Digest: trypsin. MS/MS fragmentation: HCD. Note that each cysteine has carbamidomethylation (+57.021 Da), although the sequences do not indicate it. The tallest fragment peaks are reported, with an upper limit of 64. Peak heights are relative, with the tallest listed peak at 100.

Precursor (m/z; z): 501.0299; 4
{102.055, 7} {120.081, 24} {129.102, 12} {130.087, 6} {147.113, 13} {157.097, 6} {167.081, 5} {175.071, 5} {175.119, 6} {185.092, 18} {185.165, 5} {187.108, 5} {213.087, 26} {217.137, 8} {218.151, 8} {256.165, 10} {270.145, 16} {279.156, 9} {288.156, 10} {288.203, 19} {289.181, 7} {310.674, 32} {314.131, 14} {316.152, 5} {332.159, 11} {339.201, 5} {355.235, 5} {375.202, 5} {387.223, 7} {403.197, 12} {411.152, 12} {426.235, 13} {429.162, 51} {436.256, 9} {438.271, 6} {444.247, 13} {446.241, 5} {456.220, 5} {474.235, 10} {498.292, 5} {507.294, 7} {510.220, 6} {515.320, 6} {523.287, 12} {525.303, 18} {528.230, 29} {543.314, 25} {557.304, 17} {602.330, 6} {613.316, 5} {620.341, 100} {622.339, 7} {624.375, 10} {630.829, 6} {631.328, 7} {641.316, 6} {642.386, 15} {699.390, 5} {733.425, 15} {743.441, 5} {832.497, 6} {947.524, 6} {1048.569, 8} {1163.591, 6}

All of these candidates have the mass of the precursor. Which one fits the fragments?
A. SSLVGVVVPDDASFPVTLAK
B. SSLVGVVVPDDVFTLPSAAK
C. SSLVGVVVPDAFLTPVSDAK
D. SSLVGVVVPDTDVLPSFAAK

Result: D, SSLVGVVVPDTDVLPSFAAK. Matched b and y ions by option: 11 for A, 11 for B, 11 for C and 18 for D.

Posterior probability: 0.99
Ion assignments:
imm. F	120.081
y(1)-H2O+	129.102
y(1)-NH3+	130.087
y(1)+	147.113
int(VG)	157.097
int(PS-H2O)	167.081
b(2)+	175.071
int(PS)	185.092
int(PD)	213.087
y(2)+	218.151
int(VGV)	256.165
b(3)-H2O+	270.145
b(3)+	288.156
y(6)++	310.674
int(TDV)	316.152
int(PSF)	332.159
int(VGVV)	355.235
b(4)+	387.223
int(PSFA)	403.197
b(5)-H2O+	426.235
int(PDTD)	429.162
y(4)+	436.256
b(5)+	444.247
int(PSFAA)	474.235
a(6)+	515.320
y(5)+	523.287
b(6)-H2O+	525.303
int(PDTDV)	528.230
b(6)+	543.314
y(6)-H2O+	602.330
y(6)+	620.341
b(7)-H2O+	624.375
y(12)++	630.829
y(12)++ isotope	631.328
int(PDTDVL)	641.316
b(7)+	642.386
y(7)+	733.425
y(8)+	832.497
y(9)+	947.524
y(10)+	1048.569
y(11)+	1163.591